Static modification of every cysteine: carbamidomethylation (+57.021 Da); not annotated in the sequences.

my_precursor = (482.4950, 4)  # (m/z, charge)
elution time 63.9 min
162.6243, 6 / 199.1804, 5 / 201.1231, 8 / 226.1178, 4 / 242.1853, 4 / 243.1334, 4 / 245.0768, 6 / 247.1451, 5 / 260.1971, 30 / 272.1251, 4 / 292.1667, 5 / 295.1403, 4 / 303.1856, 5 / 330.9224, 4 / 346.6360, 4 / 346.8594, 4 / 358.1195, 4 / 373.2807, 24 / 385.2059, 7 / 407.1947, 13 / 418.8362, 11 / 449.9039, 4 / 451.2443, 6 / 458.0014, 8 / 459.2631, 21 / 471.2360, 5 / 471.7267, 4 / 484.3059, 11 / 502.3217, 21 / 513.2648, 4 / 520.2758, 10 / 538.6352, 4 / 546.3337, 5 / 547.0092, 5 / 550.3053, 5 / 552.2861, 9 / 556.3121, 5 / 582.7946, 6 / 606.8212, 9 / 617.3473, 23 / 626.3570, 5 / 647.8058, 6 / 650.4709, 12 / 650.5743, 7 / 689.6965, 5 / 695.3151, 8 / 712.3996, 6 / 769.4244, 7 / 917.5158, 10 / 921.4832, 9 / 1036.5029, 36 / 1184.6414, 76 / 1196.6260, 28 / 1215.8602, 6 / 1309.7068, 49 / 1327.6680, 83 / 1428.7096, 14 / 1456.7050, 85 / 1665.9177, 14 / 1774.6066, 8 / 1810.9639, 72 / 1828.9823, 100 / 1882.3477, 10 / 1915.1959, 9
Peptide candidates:
#1 YKDIIRQPS(+79.97)EDEIIK	very high, 99%
Elemental formula: C82H136N21O30P | Cleavages seen: 9 of 14 | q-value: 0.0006
Explained peaks: y2 (260.1971); y3 (373.2807); y4 (502.3217); y5 (617.3473); y10++ (647.8058); b2 (292.1667); b3 (407.1947); b4 (520.2758); b7 (917.5158); b7++ (459.2631); y2-H2O (242.1853); y4-H2O (484.3059); y10-H3PO4 (1196.6260); y11-H3PO4 (1309.7068); y13-H3PO4++ (769.4244); y14-H3PO4 (1665.9177); b10-H3PO4++ (606.8212); b11-H3PO4 (1327.6680); b12-H3PO4 (1456.7050); precursor-H3PO4++++ (458.0014); internal-QP (226.1178); internal-EI (243.1334); internal-ED (245.0768)

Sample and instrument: Material from Carassius carassius was analysed. Sample conditions: material: brain; extract: phosphopeptides (TiO2 enrichment). The digesting enzyme was trypsin. Spectrometer: Q Exactive.